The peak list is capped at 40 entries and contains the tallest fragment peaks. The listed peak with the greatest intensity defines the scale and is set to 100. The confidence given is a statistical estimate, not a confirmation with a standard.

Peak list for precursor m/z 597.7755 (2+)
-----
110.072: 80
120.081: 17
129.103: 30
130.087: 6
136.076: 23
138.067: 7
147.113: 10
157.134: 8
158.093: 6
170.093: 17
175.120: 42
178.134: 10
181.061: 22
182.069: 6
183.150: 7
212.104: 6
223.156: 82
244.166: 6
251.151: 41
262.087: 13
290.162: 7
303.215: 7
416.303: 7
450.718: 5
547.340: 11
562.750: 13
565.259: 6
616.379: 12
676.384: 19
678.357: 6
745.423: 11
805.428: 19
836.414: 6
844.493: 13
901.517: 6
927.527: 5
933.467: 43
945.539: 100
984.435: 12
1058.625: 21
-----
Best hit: NM(+15.99)PGTIMAMGR, fairly confident
Modified residues: oxidation on M2; Monoisotopic mass: 1193.5355 Da; Share of listed intensity explained: 15%; Observed mass: 1193.536 Da
Explained peaks:
933.47 y9
175.12 y1
262.09 b2
565.26 y5
158.09 y1-NH3
836.41 y8

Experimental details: The peptides result from digestion with trypsin. For these spectra the fragmentation method was HCD.